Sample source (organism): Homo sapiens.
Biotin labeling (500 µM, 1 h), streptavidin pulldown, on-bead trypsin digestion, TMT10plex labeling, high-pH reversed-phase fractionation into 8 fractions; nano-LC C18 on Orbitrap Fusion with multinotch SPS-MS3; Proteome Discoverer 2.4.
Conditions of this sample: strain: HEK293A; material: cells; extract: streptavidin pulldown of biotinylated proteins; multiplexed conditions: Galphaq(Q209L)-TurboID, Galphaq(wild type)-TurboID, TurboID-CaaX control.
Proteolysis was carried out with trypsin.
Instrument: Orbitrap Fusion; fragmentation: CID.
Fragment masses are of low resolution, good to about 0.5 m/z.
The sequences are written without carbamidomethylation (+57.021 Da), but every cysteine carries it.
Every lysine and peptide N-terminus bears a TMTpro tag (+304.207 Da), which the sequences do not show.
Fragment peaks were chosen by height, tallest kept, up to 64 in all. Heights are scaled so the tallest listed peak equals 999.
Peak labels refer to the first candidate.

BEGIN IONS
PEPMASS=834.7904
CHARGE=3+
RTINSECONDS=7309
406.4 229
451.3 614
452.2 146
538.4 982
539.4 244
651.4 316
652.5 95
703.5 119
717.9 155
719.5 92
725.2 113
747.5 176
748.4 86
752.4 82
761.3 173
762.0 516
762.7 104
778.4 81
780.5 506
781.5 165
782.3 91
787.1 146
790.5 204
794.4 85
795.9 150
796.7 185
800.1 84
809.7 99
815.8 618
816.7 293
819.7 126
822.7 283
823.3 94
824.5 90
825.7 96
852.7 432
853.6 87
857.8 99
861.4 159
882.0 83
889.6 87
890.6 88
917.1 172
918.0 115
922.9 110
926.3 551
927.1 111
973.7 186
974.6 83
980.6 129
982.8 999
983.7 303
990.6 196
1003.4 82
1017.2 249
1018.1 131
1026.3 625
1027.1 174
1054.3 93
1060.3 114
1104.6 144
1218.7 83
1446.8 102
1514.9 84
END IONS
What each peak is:
y1 +K	451.3
y2 +S	538.4
y3 +I	651.4
y4 +E	780.5
y6 +SI	980.6
b1 +T	406.4
b4 +PSL	703.5
b5 +S	790.5
b7 +SL	990.6
b8 +N	1104.6
b11(2+) +SQD	717.9
b14(2+) +SSI	861.4
b15(2+) +E	926.3
b16(2+) +I	982.8
b17(2+) +S	1026.3
b12-18(2+)	752.4
b13-18(2+)	795.9
b14-18(2+)	852.7
b15-18(2+)	917.1
b16-18(2+)	973.7
b17-18(2+)	1017.2
y1 13C	452.2
y2 13C	539.4
y3 13C	652.5
y4 13C	781.5
Proposed peptide: TPSLSSLNSQDSSIEISK as its M+1 isotope (prob. 90%)
PTMs: only the fixed ones | Elemental formula: C94[13C]14H183N23[15N]4O39 | Bond coverage: 11 of 17 | Protein: Kinase D-interacting substrate of 220 kDa (KIDINS220, Q9ULH0) | Location: 1357-1374 | Organism: Homo sapiens | Residues whose order the peaks leave open: P2-L4, S6-L7, S9-D11, S13-I14